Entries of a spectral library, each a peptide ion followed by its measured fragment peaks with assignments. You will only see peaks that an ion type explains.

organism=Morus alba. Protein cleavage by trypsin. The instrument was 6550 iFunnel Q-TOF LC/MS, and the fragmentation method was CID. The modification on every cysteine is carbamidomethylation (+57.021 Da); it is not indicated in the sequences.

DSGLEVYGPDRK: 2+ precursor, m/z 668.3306
86.094 417 (imm. L/I); 102.056 410 (imm. E); 129.102 388 (y1-H2O); 242.075 762 (b3-H2O)
260.087 339 (b3); 484.205 349 (b5-H2O); 502.216 999 (b5); 515.297 359 (y4)
538.781 209 (y9 2+); 567.299 282 (y10 2+); 572.307 421 (y5); 610.807 594 (y11 2+)
659.824 222 (p-NH3 2+); 735.379 766 (y6); 821.361 244 (b8); 834.433 174 (y7)
ID confidence: 99%

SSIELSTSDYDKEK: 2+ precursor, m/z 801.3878
86.096 999 (imm. L/I); 270.148 468 (b3-H2O); 512.269 340 (b5-H2O); 657.808 536 (y11 2+)
714.341 163 (y12 2+); 792.377 133 (p-H2O 2+); 884.384 93 (y7); 920.417 161 (b9)
985.445 327 (y8); 1072.462 239 (y9); 1167.546 231 (y10-H2O); 1185.575 126 (y10)
1186.568 126 (y10 iso1); 1314.605 206 (y11)
ID confidence: 90%